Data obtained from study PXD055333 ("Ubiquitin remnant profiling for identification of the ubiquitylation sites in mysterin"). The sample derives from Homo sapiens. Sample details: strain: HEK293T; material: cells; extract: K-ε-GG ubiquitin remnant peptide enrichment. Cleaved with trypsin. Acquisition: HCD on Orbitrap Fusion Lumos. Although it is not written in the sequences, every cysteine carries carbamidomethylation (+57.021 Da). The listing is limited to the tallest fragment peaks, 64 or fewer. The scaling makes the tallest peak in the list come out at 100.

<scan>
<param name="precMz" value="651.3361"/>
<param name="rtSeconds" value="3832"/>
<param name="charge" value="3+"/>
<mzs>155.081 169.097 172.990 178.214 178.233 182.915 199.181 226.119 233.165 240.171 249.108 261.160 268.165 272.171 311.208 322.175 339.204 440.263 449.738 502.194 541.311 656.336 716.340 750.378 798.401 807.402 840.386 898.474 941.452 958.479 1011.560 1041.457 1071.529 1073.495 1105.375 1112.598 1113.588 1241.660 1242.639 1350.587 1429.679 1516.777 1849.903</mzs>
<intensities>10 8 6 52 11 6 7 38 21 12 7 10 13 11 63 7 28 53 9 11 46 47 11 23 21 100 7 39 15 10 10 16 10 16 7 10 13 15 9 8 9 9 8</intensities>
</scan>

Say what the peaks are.
mz,ion
272.17,y2
440.26,y4
541.31,y5
656.34,y6
898.47,y7
449.74,y7++
1011.56,y8
1112.60,y9
1241.66,y10
807.40,y14++
169.10,b2
226.12,b3
339.20,b4
840.39,b9
941.45,b10
798.40,y14-H2O++
311.21,a4
155.08,internal PG
268.17,internal PGI
502.19,internal PSGME

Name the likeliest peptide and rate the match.
APGIPSGMETLK[+114.0429]DTPAPR, 0.99